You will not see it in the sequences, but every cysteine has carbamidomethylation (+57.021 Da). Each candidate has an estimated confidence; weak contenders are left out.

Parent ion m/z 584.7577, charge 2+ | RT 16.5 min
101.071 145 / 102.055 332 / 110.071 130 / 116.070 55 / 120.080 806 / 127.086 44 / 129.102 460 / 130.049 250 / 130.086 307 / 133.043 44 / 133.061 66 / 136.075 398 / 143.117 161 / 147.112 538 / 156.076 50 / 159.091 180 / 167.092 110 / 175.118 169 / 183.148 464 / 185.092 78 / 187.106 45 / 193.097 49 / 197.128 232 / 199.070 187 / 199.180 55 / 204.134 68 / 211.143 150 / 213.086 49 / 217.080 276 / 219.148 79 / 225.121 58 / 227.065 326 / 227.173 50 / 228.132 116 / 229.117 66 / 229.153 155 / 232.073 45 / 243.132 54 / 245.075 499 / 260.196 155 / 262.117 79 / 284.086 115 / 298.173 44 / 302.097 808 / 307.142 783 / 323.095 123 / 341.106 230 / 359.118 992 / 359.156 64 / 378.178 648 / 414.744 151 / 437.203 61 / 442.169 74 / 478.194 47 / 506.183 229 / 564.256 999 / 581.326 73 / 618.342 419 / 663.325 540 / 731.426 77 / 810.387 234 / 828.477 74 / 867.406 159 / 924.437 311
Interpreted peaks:
564.26: y4
359.12: b4
302.10: b3
120.08: imm. F
307.14: y2
378.18: y3
663.33: y5
147.11: y1
245.08: b2
129.10: y1-H2O
102.06: imm. E
227.07: b2-H2O
924.44: y8
130.09: y1-NH3
217.08: a2
810.39: y6
341.11: b4-H2O
506.18: b5
159.09: imm. W
867.41: y7
284.09: b3-H2O
262.12: internal GGF
232.07: internal AC
133.04: imm. C(cam)
Interpretation: [Formyl]-SEGGFVWACK
Est. probability: 85%
Matched intensity: 67%; Bond coverage: 8 of 9; Measured neutral mass: 1167.501 Da; Order not fixed by the main ion series: S1-E2

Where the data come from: The study covers Dictyostelium discoideum and Salmonella enterica subsp. enterica serovar Typhimurium str. 14028S. The study asks how the Salmonella Typhimurium effectors SopB and SifA remodel the Salmonella-containing vacuole in the amoeba Dictyostelium discoideum. Fractions enriched in the vacuoles were isolated from amoebae infected with wild-type, sopB or sifA bacteria and analysed by gel-fractionated shotgun proteomics. The sample: fraction: gel slice 6. Protease for the digest: trypsin. How were the spectra acquired? On Q Exactive, using HCD.